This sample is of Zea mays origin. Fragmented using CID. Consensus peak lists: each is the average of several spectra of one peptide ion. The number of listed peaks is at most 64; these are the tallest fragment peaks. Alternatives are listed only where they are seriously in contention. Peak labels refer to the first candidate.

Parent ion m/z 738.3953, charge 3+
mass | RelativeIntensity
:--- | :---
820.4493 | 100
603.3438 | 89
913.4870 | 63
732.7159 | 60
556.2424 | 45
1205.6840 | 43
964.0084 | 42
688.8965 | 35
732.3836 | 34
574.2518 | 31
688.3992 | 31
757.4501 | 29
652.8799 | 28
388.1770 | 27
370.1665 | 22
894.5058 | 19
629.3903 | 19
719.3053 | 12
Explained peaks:
629.3903	y5
757.4501	y6
894.5058	y7
1205.6840	y10
603.3438	y10++
652.8799	y11++
688.3992	y12++
820.4493	y14++
913.4870	y15++
964.0084	y16++
388.1770	b5
574.2518	b6
370.1665	b5-H2O
556.2424	b6-H2O
719.3053	b7-H2O
732.3836	precursor-H2O+++
732.7159	precursor-NH3+++
688.8965	y12++ isotope
Candidate sequences:
1) ASGATWYTAVPTIHQIILDR (90%)
Chemical formula: C101H157N27O29 | Intensity explained: 100%